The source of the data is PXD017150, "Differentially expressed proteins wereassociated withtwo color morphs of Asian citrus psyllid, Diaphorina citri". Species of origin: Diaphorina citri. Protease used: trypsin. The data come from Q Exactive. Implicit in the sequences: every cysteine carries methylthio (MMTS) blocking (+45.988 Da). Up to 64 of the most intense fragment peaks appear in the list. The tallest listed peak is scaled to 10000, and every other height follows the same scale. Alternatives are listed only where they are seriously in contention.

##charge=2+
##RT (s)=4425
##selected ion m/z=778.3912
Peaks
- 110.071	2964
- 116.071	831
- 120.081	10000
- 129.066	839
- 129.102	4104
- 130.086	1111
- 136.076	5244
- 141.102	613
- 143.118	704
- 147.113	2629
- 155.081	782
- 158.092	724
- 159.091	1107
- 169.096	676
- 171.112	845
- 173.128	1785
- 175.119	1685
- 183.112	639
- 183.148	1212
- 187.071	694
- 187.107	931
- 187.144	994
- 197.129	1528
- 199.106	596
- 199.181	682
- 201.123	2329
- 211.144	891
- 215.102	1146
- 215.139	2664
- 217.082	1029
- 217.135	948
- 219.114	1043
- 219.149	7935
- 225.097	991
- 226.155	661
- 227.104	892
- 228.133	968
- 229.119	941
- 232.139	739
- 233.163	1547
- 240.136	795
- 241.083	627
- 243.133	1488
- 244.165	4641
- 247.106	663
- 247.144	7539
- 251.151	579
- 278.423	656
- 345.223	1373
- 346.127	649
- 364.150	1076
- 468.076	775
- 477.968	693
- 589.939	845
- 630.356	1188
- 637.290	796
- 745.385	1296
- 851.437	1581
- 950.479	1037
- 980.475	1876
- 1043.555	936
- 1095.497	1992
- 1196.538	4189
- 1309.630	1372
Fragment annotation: 120.081 [imm. F], 129.102 [y1-H2O], 130.086 [y1-NH3], 147.113 [y1], 183.148 [internal LP-CO], 187.144 [internal IT-CO], 197.129 [internal IT-H2O], 211.144 [internal LP], 215.139 [internal IT], 217.082 [internal TD], 219.149 [a2], 226.155 [y2-H2O], 244.165 [y2], 247.144 [b2], 346.127 [internal TDE], 364.150 [internal FTD], 851.437 [y7], 980.475 [y8], 1095.497 [y9], 1196.538 [y10], 1309.630 [y11]
Best hit: VFITDEFTDMLPK, 99%
PTMs: none
Chemical formula: C72H110N14O22S
Monoisotopic mass: 1554.7640 Da
Precursor mass error: +2.5 ppm
Backbone bonds with an ion: 7 of 12
From protein: Heat shock protein 83 (LOC103511108, A0A1S4EDP9)
Observed mass: 1554.768 Da
Order not fixed by the main ion series: V1-F2, F7-L11